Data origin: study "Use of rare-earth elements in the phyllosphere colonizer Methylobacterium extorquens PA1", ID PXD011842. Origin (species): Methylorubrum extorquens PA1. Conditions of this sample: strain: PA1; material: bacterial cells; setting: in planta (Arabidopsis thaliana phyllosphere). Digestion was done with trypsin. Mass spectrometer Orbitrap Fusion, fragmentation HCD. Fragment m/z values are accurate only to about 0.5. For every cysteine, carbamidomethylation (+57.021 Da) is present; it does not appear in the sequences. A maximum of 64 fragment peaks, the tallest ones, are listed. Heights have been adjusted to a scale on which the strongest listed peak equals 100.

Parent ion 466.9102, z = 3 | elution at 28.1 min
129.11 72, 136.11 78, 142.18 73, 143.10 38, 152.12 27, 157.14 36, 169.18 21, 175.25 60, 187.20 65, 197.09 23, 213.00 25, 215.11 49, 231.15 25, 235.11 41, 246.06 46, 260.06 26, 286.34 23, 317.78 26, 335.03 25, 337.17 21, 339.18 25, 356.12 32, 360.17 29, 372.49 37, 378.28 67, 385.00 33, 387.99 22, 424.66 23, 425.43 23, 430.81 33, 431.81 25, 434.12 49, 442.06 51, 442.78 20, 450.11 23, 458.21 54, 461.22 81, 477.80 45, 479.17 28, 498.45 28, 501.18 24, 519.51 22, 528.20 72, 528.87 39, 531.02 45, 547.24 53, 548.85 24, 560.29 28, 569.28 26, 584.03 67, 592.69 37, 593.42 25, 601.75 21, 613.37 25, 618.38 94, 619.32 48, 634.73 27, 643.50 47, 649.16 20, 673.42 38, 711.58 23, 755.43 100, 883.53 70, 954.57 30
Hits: {"LTETAGAHALVCR": "99%"}
Chemical formula: C58H99N19O19S; Measured neutral mass: 1397.709 Da; Order taken from the database: G6-A7
Assigned peaks:
129.11 72 ?, 136.11 78 ?, 142.18 73 ?, 143.10 38 ?, 152.12 27 ?, 157.14 36 y1-H2O, 169.18 21 ?, 175.25 60 y1, 187.20 65 a2, 197.09 23 b2-H2O, 213.00 25 ?, 215.11 49 b2, 231.15 25 ?, 235.11 41 ?, 246.06 46 ?, 260.06 26 ?, 286.34 23 ?, 317.78 26 ?, 335.03 25 y2, 337.17 21 ?, 339.18 25 ?, 356.12 32 ?, 360.17 29 ?, 372.49 37 ?, 378.28 67 y6²⁺, 385.00 33 ?, 387.99 22 ?, 424.66 23 ?, 425.43 23 ?, 430.81 33 ?, 431.81 25 ?, 434.12 49 y3, 442.06 51 ?, 442.78 20 ?, 450.11 23 ?, 458.21 54 ?, 461.22 81 prec-H2O³⁺, 477.80 45 y9²⁺, 479.17 28 ?, 498.45 28 ?, 501.18 24 ?, 519.51 22 y10-H2O²⁺, 528.20 72 y10²⁺, 528.87 39 ?, 531.02 45 ?, 547.24 53 y4, 548.85 24 ?, 560.29 28 ?, 569.28 26 ?, 584.03 67 ?, 592.69 37 y11²⁺, 593.42 25 ?, 601.75 21 ?, 613.37 25 ?, 618.38 94 y5, 619.32 48 y5 isotope, 634.73 27 ?, 643.50 47 y12²⁺, 649.16 20 ?, 673.42 38 ?, 711.58 23 ?, 755.43 100 y6, 883.53 70 y8, 954.57 30 y9